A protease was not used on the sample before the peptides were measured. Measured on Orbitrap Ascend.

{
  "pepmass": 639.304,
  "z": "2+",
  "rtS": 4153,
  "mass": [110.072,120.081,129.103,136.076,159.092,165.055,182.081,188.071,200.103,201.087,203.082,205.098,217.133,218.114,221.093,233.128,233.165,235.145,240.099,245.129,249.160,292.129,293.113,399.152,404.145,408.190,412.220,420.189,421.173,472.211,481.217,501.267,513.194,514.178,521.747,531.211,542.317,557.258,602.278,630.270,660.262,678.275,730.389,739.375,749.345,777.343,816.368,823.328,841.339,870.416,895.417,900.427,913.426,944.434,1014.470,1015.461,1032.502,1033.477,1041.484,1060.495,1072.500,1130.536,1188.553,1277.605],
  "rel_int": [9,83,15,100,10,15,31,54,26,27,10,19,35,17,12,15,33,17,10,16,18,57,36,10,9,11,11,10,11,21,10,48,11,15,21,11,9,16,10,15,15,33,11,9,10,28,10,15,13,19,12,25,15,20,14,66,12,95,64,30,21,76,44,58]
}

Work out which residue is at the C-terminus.
A, that is, alanine.

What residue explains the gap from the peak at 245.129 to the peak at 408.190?
It works out to 163.061, which fits tyrosine (Y) (residue mass 163.063).

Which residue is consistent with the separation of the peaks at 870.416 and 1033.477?
They sit 163.061 apart, and that matches tyrosine (Y) (residue mass 163.063).

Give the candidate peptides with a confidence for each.
FPYMTHPSVQA
Conf.: 0.99

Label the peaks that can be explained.
  110.072 imm. H
  120.081 imm. F
  136.076 imm. Y
  200.103 y2-H2O
  201.087 y2-NH3
  217.133 a2
  218.114 y2
  245.129 b2
  408.190 b3
  412.220 internal PSVQ
  472.211 b8-H2O^2
  481.217 b8^2
  501.267 y5
  521.747 b9-H2O^2
  557.258 y10-NH3^2
  630.270 internal PYMTH
  739.375 y7
  749.345 a6
  777.343 b6
  870.416 y8
  1015.461 y9-H2O
  1032.502 a9
  1033.477 y9
  1060.495 b9
  1130.536 y10
  1188.553 b10
  1277.605 prec

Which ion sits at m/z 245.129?
m/z 245.129 = b2; the first 2 residues (FP), charge 1+.

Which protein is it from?
Ataxin-2 (ATXN2, Q99700), residues 1297 to 1307.